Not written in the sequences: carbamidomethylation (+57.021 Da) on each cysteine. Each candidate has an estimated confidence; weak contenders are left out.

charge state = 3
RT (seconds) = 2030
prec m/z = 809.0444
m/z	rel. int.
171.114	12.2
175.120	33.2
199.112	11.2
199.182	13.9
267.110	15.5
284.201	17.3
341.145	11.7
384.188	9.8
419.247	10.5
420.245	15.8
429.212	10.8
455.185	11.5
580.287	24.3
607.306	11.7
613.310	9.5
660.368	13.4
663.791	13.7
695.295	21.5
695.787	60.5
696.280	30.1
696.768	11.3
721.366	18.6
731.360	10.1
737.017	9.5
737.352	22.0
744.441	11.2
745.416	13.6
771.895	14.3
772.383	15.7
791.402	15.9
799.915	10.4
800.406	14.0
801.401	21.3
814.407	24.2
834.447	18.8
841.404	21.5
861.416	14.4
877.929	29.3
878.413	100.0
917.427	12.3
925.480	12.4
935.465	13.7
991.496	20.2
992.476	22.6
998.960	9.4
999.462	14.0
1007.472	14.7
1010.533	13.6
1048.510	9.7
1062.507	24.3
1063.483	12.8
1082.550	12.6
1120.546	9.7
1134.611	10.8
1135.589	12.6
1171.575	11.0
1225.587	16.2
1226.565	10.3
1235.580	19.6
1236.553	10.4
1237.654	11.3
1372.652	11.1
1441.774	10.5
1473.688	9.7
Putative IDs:
  AGSNVM(+15.99)QTFTFYASEDKLEN(+0.98)R - very likely, 85%
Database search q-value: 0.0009 | Protein's organism: Homo sapiens | Precursor neutral mass: 2424.111 Da | Order not shown by the fragments: A1-N4, M6-Q7, T8-F9, S14-D16, K17-N20
Fragment matches: y1 175.12, y5 660.37, y8 991.50, y9 1062.51, y10 1225.59, y11 1372.65, y12 1473.69, y12^2 737.35, y14^2 861.42, y16^2 998.96, y17^2 1048.51, b5 429.21, y16^2+i 999.46

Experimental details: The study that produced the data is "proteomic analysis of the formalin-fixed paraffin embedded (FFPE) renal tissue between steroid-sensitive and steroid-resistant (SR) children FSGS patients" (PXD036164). Organism: Homo sapiens. The proteins underwent trypsin digestion. The fragmentation method was HCD, and the measurements were made on Q Exactive HF.